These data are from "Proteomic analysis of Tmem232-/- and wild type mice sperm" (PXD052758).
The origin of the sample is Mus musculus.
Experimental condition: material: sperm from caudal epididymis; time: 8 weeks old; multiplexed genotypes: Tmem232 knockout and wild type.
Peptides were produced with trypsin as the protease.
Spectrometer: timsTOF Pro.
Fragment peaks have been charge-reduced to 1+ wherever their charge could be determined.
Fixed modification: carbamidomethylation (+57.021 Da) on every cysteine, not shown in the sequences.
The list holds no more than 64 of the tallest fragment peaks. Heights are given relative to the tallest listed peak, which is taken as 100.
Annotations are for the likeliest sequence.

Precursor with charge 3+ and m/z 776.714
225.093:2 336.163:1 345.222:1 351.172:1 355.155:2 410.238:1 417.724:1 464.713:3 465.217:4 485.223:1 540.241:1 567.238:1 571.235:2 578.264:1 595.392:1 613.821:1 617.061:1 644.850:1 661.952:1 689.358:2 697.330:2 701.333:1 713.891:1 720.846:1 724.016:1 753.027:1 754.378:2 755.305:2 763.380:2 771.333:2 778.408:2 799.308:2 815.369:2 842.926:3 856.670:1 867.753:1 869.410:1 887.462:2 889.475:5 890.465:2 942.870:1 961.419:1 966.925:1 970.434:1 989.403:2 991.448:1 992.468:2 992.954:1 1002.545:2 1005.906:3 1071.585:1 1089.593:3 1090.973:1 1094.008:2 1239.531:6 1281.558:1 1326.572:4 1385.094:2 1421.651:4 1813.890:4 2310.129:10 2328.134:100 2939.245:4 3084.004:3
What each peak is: [(345.222, "y3 +AVR"), (689.358, "y6 +NTE"), (889.475, "y8 +IS"), (1002.545, "y9 +I"), (1089.593, "y10 +S"), (613.821, "y11++ +H"), (713.891, "y13++ +SL"), (778.408, "y14++ +E"), (842.926, "y15++ +E"), (1813.890, "y16 +E"), (989.403, "b9"), (1239.531, "b11 +LH"), (1326.572, "b12 +S"), (992.468, "b18++"), (1071.585, "y10-H2O"), (1421.651, "b13-H2O"), (2328.134, "precursor")]
Call: AAEDKEEESLHSIISNTEAVR, probability 99%
Share of listed intensity explained: 63%
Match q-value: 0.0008
Protein: Heat shock protein 75 kDa, mitochondrial (Trap1, Q9CQN1)
Position in protein: 64-84
Precursor neutral mass: 2327.120 Da
Specificity: one end was not made by the enzyme